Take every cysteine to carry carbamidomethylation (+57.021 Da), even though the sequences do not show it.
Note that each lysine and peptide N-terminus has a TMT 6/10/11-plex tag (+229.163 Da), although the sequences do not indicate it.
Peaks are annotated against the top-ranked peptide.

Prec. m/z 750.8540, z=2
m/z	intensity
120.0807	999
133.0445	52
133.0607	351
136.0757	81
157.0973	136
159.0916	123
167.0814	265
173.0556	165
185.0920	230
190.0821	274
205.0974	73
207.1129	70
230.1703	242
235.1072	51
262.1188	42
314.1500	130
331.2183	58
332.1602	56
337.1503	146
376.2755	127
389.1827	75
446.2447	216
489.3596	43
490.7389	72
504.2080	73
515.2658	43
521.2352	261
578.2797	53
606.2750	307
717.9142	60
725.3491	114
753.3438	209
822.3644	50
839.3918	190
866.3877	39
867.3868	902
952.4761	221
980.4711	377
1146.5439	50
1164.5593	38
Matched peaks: 120.0807 is immonium F, 133.0445 is immonium C(cam), 133.0607 is y1, 157.0973 is int. PS-CO, 167.0814 is int. PS-H2O, 173.0556 is y2-NH3, 185.0920 is int. PS, 190.0821 is y2, 205.0974 is int. FG, 207.1129 is int. SF-CO, 230.1703 is intact tag, 235.1072 is int. SF, 262.1188 is int. FN, 314.1500 is int. PSF-H2O, 331.2183 is b1, 332.1602 is int. PSF, 337.1503 is y3, 389.1827 is int. PSFG, 446.2447 is b2, 504.2080 is y5-NH3, 521.2352 is y5, 578.2797 is a3, 606.2750 is b3, 725.3491 is a4, 753.3438 is b4, 839.3918 is a5, 867.3868 is b5, 952.4761 is a6, 980.4711 is b6, 1146.5439 is b8-H2O, 1164.5593 is b8
Putative peptide: TDCFNLPSFGN, 0.99
PTMs: only the fixed ones
Mass error: +1.1 ppm
Explained intensity: 91%
Bonds covered: 9 of 10
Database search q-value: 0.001
Protein: Complement factor H (CFH, A0A8C0S2A6)
Residues: 992-1002
Protein's organism: Canis lupus
Precursor neutral mass: 1499.693 Da
Residues whose order the peaks leave open: P7-S8

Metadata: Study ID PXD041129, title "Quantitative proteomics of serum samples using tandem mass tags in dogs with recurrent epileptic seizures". organism=Canis lupus. Sample conditions: material: serum. Cleaved with trypsin. The peptides were measured on Q Exactive.